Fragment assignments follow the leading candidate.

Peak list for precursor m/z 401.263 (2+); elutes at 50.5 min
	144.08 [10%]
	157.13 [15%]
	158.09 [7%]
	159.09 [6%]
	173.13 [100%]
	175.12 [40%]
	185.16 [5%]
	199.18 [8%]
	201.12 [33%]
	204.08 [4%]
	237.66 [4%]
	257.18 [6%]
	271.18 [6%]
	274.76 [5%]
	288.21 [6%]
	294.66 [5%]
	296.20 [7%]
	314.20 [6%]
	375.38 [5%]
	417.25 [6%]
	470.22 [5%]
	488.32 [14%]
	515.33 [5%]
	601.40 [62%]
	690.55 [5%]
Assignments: 175.12 (y(1)), 288.21 (y(2)), 488.32 (y(4)), 601.40 (y(5)), 201.12 (b(2)), 314.20 (b(3)), 158.09 (y(1)-NH3), 271.18 (y(2)-NH3), 296.20 (b(3)-H2O), 173.13 (a(2))
Interpretation: TVLSLLR (prob. 90%)
Modifications: none
Molecular formula: C36H68N10O10
Calculated monoisotopic mass: 800.5120 Da
Bond coverage: 4 of 6
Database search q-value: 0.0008
From protein: Uncharacterized response regulatory protein Rv3143 (Rv3143, P9WGL7)
Protein positions: 123-129
Species: Mycobacterium tuberculosis
Measured neutral mass: 800.511 Da

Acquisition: organism=Mycobacterium tuberculosis. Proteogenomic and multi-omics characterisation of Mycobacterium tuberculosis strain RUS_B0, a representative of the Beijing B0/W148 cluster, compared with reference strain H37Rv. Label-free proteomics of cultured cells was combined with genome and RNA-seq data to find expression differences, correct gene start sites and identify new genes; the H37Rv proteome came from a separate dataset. Conditions of this sample: material: cells; medium: Middlebrook 7H9 with OADC; extract: whole-cell lysate, in-gel trypsin digest. Protein cleavage by trypsin. The spectra were recorded on Q Exactive.